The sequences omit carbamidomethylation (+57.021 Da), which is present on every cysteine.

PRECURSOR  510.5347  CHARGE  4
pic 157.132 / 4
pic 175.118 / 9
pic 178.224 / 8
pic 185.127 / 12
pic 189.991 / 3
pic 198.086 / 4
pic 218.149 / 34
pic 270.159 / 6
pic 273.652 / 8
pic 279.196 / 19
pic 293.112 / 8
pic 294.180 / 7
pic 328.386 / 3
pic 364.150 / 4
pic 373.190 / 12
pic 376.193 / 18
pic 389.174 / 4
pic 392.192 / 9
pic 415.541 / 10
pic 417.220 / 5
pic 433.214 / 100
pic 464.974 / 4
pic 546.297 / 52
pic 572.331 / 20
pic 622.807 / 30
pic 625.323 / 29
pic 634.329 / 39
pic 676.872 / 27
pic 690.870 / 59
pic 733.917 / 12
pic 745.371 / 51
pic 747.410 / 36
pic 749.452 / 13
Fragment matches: 157.132 int. LA-CO, 175.118 y1, 185.127 int. LA, 273.652 y6(2+), 373.190 b6(2+), 376.193 y4, 417.220 int. YRP, 433.214 y5, 546.297 y6, 625.323 b12-H2O(2+), 634.329 b12(2+), 690.870 b13(2+), 745.371 b6, 747.410 b14(2+)
Sequence: RYRPGDPPLAGSLLIGGSGR, fairly high
Calculated mass: 2038.1072 Da | Intensity explained: 66% | Bond coverage: 7 of 19 | Protein: 3-oxoacyl-acyl-carrier protein reductase FabG4 (fabG4, I7G1P3) | Location: 32-51 | Observed mass: 2038.110 Da | Stretches of unproven order: R1-D6, P7-S12, G17-G19

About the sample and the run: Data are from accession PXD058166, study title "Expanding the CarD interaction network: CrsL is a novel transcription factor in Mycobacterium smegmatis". The sample is from Mycolicibacterium smegmatis. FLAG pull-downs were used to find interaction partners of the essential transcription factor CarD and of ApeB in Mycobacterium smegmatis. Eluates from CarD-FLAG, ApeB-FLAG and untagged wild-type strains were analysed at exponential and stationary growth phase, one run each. Sample details: material: cells; genotype: ApeB-FLAG; treatment: anhydrotetracycline induction; dose: 10 ng/mL anhydrotetracycline; time: stationary phase (24 h); medium: Middlebrook 7H9 with 0.2% glycerol and 0.05% Tween 80; extract: anti-FLAG immunoprecipitation eluate. Proteolysis: trypsin. Instrument: Orbitrap Fusion Lumos; fragmentation: HCD.